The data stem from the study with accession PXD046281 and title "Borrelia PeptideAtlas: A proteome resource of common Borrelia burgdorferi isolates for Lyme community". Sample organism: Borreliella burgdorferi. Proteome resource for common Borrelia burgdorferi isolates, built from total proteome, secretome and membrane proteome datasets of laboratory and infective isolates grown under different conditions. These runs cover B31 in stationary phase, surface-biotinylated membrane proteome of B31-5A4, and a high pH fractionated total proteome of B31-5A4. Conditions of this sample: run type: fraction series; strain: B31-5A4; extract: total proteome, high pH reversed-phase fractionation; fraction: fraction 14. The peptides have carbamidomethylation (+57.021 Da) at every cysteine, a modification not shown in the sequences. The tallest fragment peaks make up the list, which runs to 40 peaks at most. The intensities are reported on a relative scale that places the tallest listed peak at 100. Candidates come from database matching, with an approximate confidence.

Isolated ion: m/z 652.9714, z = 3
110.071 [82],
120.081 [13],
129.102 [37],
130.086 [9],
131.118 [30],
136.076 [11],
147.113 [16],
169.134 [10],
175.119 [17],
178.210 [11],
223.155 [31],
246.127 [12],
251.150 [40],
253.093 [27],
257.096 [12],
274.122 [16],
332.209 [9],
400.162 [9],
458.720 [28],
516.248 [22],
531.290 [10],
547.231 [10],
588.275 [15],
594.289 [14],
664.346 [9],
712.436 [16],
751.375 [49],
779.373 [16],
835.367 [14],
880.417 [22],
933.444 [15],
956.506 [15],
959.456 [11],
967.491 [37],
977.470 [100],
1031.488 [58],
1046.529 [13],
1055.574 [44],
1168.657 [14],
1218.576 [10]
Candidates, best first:
1. HDFFKSAM(ox)PEGYVQER, almost certain
PTMs: oxidation on M8
Chemical formula: C87H125N23O27S
Monoisotopic mass: 1955.8836 Da
Intensity explained: 43%
Stretches of unproven order: H1-D2, K5-M8, G11-Y12, V13-E15
Marked peaks: 110.071: immonium H, 120.081: immonium F, 136.076: immonium Y, 175.119: y1, 253.093: b2, 274.122: b4++, 400.162: b3, 531.290: y4, 547.231: b4, 751.375: y6, 779.373: y13++, 880.417: y7, 959.456: y8-H2O, 977.470: y8, 1218.576: y11-CH4SO